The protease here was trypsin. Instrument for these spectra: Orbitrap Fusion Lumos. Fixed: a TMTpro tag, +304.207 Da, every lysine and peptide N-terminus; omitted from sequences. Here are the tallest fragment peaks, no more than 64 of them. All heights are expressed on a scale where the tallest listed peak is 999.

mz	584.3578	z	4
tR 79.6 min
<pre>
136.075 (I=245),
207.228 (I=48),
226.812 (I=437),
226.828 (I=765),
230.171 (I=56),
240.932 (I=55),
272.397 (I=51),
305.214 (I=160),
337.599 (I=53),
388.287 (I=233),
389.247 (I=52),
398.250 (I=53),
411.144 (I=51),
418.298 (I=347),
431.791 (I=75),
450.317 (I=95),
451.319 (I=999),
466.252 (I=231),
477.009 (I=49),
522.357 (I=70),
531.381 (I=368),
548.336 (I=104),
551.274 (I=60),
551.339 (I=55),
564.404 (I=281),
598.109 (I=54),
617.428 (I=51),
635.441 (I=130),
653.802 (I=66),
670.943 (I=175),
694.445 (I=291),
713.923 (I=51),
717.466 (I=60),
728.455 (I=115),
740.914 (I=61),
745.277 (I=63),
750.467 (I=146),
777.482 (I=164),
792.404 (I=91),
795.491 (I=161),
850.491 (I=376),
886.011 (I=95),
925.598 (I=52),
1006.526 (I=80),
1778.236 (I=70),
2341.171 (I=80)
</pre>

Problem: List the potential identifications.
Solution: IIYTLKDEDAIK
Certainty: 0.99

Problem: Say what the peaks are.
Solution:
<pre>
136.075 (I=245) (imm(Y)),
207.228 (I=48) (?),
226.812 (I=437) (?),
226.828 (I=765) (?),
230.171 (I=56) (?),
240.932 (I=55) (?),
272.397 (I=51) (?),
305.214 (I=160) (whole tag),
337.599 (I=53) (?),
388.287 (I=233) (?),
389.247 (I=52) (?),
398.250 (I=53) (?),
411.144 (I=51) (?),
418.298 (I=347) (b1),
431.791 (I=75) (?),
450.317 (I=95) (?),
451.319 (I=999) (y1),
466.252 (I=231) (?),
477.009 (I=49) (?),
522.357 (I=70) (?),
531.381 (I=368) (b2),
548.336 (I=104) (int(KD)),
551.274 (I=60) (?),
551.339 (I=55) (?),
564.404 (I=281) (y2),
598.109 (I=54) (?),
617.428 (I=51) (y3-H2O),
635.441 (I=130) (y3),
653.802 (I=66) (?),
670.943 (I=175) (b6(2+)),
694.445 (I=291) (b3),
713.923 (I=51) (y7(2+)),
717.466 (I=60) (?),
728.455 (I=115) (b7(2+)),
740.914 (I=61) (?),
745.277 (I=63) (?),
750.467 (I=146) (y4),
777.482 (I=164) (b4-H2O),
792.404 (I=91) (int(KDED)),
795.491 (I=161) (b4),
850.491 (I=376) (b9(2+)),
886.011 (I=95) (b10(2+)),
925.598 (I=52) (?),
1006.526 (I=80) (?),
1778.236 (I=70) (?),
2341.171 (I=80) (?)
</pre>

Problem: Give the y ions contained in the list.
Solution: y1, y2, y3, y4 and y7.

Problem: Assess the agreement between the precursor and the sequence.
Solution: Error -0.3 ppm vs. calculated m/z 584.3580.

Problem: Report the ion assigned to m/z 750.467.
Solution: The peak at m/z 750.467 is the ion y4, which here means the last 4 residues (DAIK), charge 1+.